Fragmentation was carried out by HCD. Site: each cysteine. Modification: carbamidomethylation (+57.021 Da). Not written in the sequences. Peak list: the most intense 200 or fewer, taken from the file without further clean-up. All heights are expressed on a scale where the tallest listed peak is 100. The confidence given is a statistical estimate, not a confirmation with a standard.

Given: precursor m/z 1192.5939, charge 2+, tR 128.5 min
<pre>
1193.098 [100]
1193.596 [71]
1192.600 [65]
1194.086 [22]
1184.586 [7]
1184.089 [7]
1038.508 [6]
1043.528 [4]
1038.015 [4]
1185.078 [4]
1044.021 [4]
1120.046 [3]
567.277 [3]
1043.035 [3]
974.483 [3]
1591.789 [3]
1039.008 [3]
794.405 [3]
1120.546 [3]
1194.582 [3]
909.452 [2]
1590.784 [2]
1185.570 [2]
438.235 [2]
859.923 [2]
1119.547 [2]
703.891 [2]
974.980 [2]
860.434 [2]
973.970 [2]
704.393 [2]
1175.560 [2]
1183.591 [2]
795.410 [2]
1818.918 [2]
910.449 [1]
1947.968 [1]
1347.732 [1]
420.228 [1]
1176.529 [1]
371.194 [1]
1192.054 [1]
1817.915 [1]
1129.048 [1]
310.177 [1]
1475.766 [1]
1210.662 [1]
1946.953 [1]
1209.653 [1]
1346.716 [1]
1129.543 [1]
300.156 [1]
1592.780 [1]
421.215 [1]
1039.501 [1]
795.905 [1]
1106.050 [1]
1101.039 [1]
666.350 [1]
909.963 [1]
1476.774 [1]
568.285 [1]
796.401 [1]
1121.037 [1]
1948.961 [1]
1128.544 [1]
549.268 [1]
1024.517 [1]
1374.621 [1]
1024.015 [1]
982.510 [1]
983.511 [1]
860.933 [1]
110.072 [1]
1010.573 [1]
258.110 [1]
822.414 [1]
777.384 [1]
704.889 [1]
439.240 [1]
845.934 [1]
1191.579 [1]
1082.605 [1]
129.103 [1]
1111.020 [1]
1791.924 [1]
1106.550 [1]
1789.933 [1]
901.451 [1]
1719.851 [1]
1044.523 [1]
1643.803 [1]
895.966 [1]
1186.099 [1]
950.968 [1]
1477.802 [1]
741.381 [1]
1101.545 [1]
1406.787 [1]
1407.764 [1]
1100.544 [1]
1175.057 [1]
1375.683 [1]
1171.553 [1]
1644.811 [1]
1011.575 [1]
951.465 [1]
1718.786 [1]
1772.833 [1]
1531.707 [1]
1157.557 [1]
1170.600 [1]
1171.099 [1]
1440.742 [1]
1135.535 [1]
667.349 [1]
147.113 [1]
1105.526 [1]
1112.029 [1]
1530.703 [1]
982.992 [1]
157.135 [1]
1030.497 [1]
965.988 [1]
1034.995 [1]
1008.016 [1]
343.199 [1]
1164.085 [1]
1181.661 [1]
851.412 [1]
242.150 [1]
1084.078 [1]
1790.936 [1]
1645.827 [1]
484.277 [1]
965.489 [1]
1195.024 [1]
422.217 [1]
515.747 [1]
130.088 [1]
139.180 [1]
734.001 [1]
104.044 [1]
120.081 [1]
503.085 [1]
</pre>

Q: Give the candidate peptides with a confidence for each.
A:
1. LADALQELRAQHEDQVEQYK - 99%

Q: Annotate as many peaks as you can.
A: 110.072 imm(H), 129.103 y1-H2O, 130.088 y1-NH3, 147.113 y1, 157.135 a2, 242.150 LQ internal, 258.110 QE internal, 300.156 b3, 310.177 y2, 343.199 a4, 371.194 b4, 420.228 y3-H2O, 421.215 y3-NH3, 422.217 y3-NH3 iso1, 438.235 y3, 439.240 y3 iso1, 484.277 b5, 549.268 y4-H2O, 567.277 y4, 568.285 y4 iso1, 666.350 y5, 667.349 y5 iso1, 741.381 b7, 777.384 y6-NH3, 794.405 y6, 795.410 y6 iso1, 822.414 y13++, 851.412 b15-NH3++, 859.923 b15++, 909.452 b16++, 950.968 y15++, 951.465 y15++ iso1, 965.489 b17-NH3++, 965.988 b17-NH3++ iso1, 973.970 b17++, 1010.573 b9, 1011.575 b9 iso1, 1038.015 b18++, 1038.508 b18++ iso1, 1039.008 b18++ iso2, 1039.501 b18++ iso3, 1043.035 y17++, 1043.528 y17++ iso1, 1044.021 y17++ iso2, 1044.523 y17++ iso3, 1100.544 y18++, 1111.020 b19-NH3++, 1119.547 b19++, 1120.046 b19++ iso1, 1120.546 b19++ iso2, 1181.661 a11, 1183.591 precursor-H2O++, 1184.089 precursor-NH3++, 1184.586 precursor-NH3++ iso1, 1185.078 precursor-NH3++ iso2, 1185.570 precursor-NH3++ iso3, 1192.600 precursor++, 1193.098 precursor++ iso1, 1193.596 precursor++ iso2, 1209.653 b11, 1210.662 b11 iso1, 1346.716 b12, 1374.621 y11, 1475.766 b13, 1476.774 b13 iso1, 1530.703 y12, 1531.707 y12 iso1, 1590.784 b14, 1591.789 b14 iso1, 1592.780 b14 iso2, 1643.803 y13, 1644.811 y13 iso1, 1645.827 y13 iso2, 1772.833 y14, 1789.933 a16, 1790.936 a16 iso1, 1817.915 b16, 1818.918 b16 iso1, 1946.953 b17, 1947.968 b17 iso1, 1948.961 b17 iso2

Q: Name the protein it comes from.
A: Prelamin-A/C (LMNA, P02545), residues 241 to 260.

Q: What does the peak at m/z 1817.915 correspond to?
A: At m/z 1817.915: b16, corresponding to the first 16 residues (LADALQELRAQHEDQV), charge 1+.

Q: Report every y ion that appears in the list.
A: y1, y2, y3, y4, y5, y6, y11, y12, y13, y14, y15, y17 and y18.

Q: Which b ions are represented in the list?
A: b3, b4, b5, b7, b9, b11, b12, b13, b14, b15, b16, b17, b18 and b19.